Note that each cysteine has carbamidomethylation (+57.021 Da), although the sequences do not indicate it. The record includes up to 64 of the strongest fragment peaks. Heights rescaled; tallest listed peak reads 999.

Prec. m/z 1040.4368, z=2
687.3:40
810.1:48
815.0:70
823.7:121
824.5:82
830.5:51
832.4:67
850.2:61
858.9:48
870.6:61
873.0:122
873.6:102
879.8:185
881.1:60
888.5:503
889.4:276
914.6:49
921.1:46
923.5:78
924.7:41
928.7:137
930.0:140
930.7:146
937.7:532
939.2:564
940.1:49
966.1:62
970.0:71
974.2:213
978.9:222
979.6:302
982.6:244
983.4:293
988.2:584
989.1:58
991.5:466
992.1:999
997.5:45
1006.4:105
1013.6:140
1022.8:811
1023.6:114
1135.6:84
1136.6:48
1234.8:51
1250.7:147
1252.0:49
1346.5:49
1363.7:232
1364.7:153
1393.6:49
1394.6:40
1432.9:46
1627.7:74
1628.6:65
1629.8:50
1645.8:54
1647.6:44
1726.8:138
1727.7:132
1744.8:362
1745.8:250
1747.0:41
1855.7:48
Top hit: EDLSELYREDLS[Phospho]DVETS
Estimated confidence: high, 99%
Mods: phosphorylation on S12
Chemical formula: C83H131N20O40P
Matched intensity: 48%
Bonds covered: 9 of 16
Neutral mass: 2078.859 Da
Stretches of unproven order: E1-L6, Y7-R8, S12-D13
Peak identities:
687.3:40 = b6
810.1:48 = ?
815.0:70 = ?
823.7:121 = b13 2+ or b14-H3PO4 2+
824.5:82 = ?
830.5:51 = y7
832.4:67 = b7-H2O
850.2:61 = ?
858.9:48 = ?
870.6:61 = ?
873.0:122 = b14 2+
873.6:102 = ?
879.8:185 = ?
881.1:60 = ?
888.5:503 = b15-H3PO4 2+
889.4:276 = ?
914.6:49 = ?
921.1:46 = ?
923.5:78 = ?
924.7:41 = ?
928.7:137 = ?
930.0:140 = ?
930.7:146 = ?
937.7:532 = b15 2+
939.2:564 = b16-H3PO4 2+
940.1:49 = ?
966.1:62 = ?
970.0:71 = ?
974.2:213 = ?
978.9:222 = ?
979.6:302 = ?
982.6:244 = ?
983.4:293 = ?
988.2:584 = b16 2+
989.1:58 = ?
991.5:466 = p-H3PO4 2+
992.1:999 = ?
997.5:45 = ?
1006.4:105 = b8
1013.6:140 = ?
1022.8:811 = ?
1023.6:114 = ?
1135.6:84 = b9
1136.6:48 = b9 iso1
1234.8:51 = ?
1250.7:147 = b10
1252.0:49 = ?
1346.5:49 = b11-NH3
1363.7:232 = b11
1364.7:153 = b11 iso1
1393.6:49 = y11
1394.6:40 = y11 iso1
1432.9:46 = b12-H3PO4
1627.7:74 = b13-H2O
1628.6:65 = ?
1629.8:50 = ?
1645.8:54 = b13
1647.6:44 = ?
1726.8:138 = b14-H2O
1727.7:132 = b14-H2O iso1
1744.8:362 = b14
1745.8:250 = b14 iso1
1747.0:41 = ?
1855.7:48 = b15-H2O

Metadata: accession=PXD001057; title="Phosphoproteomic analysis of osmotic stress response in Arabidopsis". The analysed material came from Arabidopsis thaliana. Experimental condition: strain: Columbia-0; genotype: wild type; time: 10 d growth, 5 min treatment; medium: modified Murashige and Skoog liquid medium with 1% sucrose; extract: soluble fraction, phosphopeptides enriched by TiO2; fraction: SCX fraction 5. Spectra from LTQ Orbitrap. MS2 resolution: low (0.5 m/z tolerance).